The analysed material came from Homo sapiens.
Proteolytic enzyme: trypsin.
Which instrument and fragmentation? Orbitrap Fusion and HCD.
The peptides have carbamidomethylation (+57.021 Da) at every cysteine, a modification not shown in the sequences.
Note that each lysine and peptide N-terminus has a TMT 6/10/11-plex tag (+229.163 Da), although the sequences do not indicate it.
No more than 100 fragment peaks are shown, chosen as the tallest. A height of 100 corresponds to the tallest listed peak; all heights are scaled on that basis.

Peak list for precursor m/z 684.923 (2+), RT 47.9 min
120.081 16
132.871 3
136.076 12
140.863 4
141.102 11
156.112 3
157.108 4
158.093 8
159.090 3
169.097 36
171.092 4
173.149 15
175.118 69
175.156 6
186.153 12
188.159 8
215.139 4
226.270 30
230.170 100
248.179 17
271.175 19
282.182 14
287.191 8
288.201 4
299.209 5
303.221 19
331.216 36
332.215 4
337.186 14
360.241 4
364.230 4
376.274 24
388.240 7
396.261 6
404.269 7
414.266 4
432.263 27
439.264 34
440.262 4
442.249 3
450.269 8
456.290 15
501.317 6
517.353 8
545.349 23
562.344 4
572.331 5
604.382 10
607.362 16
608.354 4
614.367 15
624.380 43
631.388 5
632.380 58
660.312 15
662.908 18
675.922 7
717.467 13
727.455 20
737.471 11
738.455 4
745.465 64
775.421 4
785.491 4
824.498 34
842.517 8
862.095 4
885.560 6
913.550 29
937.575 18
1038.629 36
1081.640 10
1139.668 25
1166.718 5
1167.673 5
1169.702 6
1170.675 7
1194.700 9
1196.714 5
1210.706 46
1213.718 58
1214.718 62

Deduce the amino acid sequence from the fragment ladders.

Given a precursor m/z of 684.923 and a charge of 2+, the neutral mass equals 1367.831 Da.

y-ion ladder, read starting at the C-terminus, from H2O plus a proton (19.018):
y1 175.118: +156.100 = R
y2 288.201: +113.083 = L/I
y4 456.290: +168.089 = a gap that could be A + P
y6 624.380: +168.090 = a gap that could be A + P
y7 737.471: +113.091 = L/I
y8 824.498: +87.027 = S
y9 937.575: +113.077 = L/I
y10 1038.629: +101.054 = T
Mass difference, last y ion to MH+: 330.21 = T with the terminal +229.16

Starting from a proton (1.007), the b series reads from the N-terminus:
b1 331.216: +330.209 = T with the terminal +229.16
b2 432.263: +101.047 = T
b3 545.349: +113.086 = L/I
b4 632.380: +87.031 = S
b5 745.465: +113.085 = L/I
b6 842.517: +97.052 = P
b7 913.550: +71.033 = A
b9 1081.640: +168.090 = a gap that could be A + P
MH+ minus water minus the last b ion: 269.19 = a gap that could be L/I + R

What the steps support is TTLSLPA[gap 168.090]LR; they leave the rest open. L stands for leucine or isoleucine, which have the same mass.

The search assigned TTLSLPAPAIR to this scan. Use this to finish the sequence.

168.090 = PA (calculated 168.090)
Its calculated mass is 1367.834 Da, and the precursor gives 1367.831.

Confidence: 0.99
Interpreted peaks: 230.170 (cleaved tag) | 175.118 (y1) | 745.465 (b5) | 632.380 (b4) | 624.380 (y6) | 331.216 (b1) | 169.097 (int. PA) | 1038.629 (y10) | 439.264 (y4-NH3) | 824.498 (y8) | 913.550 (b7) | 432.263 (b2) | 545.349 (b3) | 727.455 (b5-H2O) | 303.221 (a1) | 271.175 (y2-NH3) | 937.575 (y9) | 607.362 (y6-NH3) | 614.367 (b4-H2O) | 456.290 (y4) | 282.182 (int. LPA) | 337.186 (int. PAPA) | 717.467 (a5) | 737.471 (y7) | 141.102 (int. PA-CO) | 1081.640 (b9) | 604.382 (a4) | 158.093 (y1-NH3) | 842.517 (b6) | 517.353 (a3) | 450.269 (int. PAPAI) | 675.922 (parent-H2O++) | 404.269 (a2) | 885.560 (a7) | 215.139 (int. TL) | 288.201 (y2) | 157.108 (y1-H2O)